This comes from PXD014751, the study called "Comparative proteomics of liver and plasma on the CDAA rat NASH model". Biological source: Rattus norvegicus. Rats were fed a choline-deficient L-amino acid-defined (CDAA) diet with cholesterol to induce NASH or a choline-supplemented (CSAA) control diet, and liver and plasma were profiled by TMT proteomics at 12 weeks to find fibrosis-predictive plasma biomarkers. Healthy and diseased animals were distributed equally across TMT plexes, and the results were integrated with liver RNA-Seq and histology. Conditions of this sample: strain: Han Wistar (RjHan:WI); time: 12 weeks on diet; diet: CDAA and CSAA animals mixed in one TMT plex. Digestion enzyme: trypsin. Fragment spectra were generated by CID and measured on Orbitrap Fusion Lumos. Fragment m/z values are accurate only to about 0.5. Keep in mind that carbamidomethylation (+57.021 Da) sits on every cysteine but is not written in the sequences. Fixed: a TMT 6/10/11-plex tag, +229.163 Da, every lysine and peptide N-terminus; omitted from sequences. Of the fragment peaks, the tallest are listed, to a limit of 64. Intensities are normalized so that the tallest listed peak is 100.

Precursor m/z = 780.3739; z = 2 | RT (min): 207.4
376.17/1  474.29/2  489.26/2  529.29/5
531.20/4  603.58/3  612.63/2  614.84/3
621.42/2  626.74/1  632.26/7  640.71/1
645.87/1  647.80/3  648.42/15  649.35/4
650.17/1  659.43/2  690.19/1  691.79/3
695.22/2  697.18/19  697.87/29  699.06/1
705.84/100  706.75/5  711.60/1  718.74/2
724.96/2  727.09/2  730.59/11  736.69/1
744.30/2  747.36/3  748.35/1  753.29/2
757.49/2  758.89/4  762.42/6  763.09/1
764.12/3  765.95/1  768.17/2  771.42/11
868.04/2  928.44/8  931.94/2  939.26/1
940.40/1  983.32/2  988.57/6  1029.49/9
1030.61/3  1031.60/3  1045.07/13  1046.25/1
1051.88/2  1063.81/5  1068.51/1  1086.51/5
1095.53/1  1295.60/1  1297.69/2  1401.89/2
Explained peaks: y5 = 531.20, b3 = 621.42, y6 = 632.26, y7-NH3 = 762.42, parent-H2O^2 = 771.42, b5 = 928.44, b6 = 1029.49, b6 isotope = 1030.61, b7 = 1086.51
Hits:
- YVECFTGPNIM | 0.90
Theoretical neutral mass: 1558.7363 Da; Intensity explained: 16%; Cleavages seen: 4 of 10; From protein: Phytanoyl-CoA dioxygenase, peroxisomal (Phyh, P57093); Specificity: one end was not made by the enzyme